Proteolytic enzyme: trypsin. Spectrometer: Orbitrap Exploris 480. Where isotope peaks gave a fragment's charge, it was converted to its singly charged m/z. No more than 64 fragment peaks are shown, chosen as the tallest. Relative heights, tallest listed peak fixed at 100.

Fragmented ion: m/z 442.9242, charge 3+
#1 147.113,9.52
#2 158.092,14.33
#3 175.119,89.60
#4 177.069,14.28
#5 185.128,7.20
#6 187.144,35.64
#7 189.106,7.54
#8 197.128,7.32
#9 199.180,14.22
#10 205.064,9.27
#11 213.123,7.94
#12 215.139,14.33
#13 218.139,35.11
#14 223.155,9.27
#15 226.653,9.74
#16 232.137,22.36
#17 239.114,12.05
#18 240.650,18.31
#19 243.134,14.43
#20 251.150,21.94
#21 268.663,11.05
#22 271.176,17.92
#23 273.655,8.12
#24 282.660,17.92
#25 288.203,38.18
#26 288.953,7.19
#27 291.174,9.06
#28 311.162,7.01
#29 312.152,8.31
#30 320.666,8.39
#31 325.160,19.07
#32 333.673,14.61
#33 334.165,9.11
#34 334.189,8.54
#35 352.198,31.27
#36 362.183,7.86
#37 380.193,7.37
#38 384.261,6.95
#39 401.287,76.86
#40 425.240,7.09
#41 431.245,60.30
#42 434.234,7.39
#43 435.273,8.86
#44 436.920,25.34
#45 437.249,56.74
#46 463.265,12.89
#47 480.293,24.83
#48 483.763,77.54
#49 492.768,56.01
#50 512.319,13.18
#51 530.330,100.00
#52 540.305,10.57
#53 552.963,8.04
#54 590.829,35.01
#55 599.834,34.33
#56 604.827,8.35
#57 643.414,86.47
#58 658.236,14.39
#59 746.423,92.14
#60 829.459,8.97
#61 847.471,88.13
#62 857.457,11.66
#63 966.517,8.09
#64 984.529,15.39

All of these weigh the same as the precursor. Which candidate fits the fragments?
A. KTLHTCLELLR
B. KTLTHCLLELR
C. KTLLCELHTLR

Pick A, KTLHTCLELLR.

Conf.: 99%
Peak assignments: 158.092 y1-NH3; 175.119 y1; 177.069 TC-CO internal; 187.144 TL-CO internal; 197.128 TL-H2O internal; 205.064 TC internal; 213.123 b2-NH3; 215.139 TL internal; 223.155 LH-CO internal; 232.137 b4-NH3(2+); 239.114 HT internal; 240.650 b4(2+); 243.134 LE internal; 251.150 LH internal; 271.176 y2-NH3; 282.660 b5-NH3(2+); 288.203 y2; 291.174 b5(2+); 333.673 b6-H2O(2+); 334.165 b6-NH3(2+); 334.189 TLH-H2O internal; 352.198 TLH internal; 384.261 y3-NH3; 401.287 y3; 436.920 precursor-H2O(3+); 437.249 precursor-NH3(3+); 463.265 b4-NH3; 480.293 b4; 483.763 y8-H2O(2+); 492.768 y8(2+); 512.319 y4-H2O; 530.330 y4; 540.305 y9-H2O(2+); 590.829 y10-H2O(2+); 599.834 y10(2+); 643.414 y5; 746.423 y6; 829.459 y7-H2O; 847.471 y7; 966.517 y8-H2O; 984.529 y8